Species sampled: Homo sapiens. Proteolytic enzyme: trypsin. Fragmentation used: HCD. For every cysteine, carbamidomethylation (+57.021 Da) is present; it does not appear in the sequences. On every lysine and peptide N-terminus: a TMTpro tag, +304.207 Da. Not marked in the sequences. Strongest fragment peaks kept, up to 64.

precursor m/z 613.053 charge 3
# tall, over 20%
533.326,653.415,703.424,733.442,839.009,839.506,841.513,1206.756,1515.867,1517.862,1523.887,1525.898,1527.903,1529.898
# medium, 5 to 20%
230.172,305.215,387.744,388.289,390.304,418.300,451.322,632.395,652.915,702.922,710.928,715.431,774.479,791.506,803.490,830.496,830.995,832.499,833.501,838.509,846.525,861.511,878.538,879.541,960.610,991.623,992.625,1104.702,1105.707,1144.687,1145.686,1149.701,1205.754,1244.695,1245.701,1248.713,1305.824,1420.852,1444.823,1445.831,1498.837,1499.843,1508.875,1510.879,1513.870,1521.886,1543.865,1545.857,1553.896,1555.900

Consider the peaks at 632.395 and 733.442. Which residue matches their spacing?
Difference 101.047, in line with threonine (T) (residue mass 101.048).

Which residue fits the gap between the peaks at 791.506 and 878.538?
The residue mass of serine (S) is 87.032, which matches the gap of 87.032.

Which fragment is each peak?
{"intact tag": 305.215, "y4-NH3++": 387.744, "a1": 390.304, "b1": 418.300, "y1": 451.322, "b2": 533.326, "b3": 632.395, "y9++": 652.915, "b4-H2O": 715.431, "b4": 733.442, "y4-NH3": 774.479, "y4": 791.506, "b5": 846.525, "y5-NH3": 861.511, "y5": 878.538, "y5 M+1": 879.541, "y6": 991.623, "y6 M+1": 992.625, "y7": 1104.702, "y8": 1205.754}

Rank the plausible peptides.
1. LDVTILSPSRK, probability 99%

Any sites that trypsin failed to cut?
The missed-cleavage count is 1, with no cut after R10.

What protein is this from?
Filamin-B (FLNB, O75369), residues 977 to 987.

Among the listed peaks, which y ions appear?
y1, y4, y5, y6, y7, y8 and y9.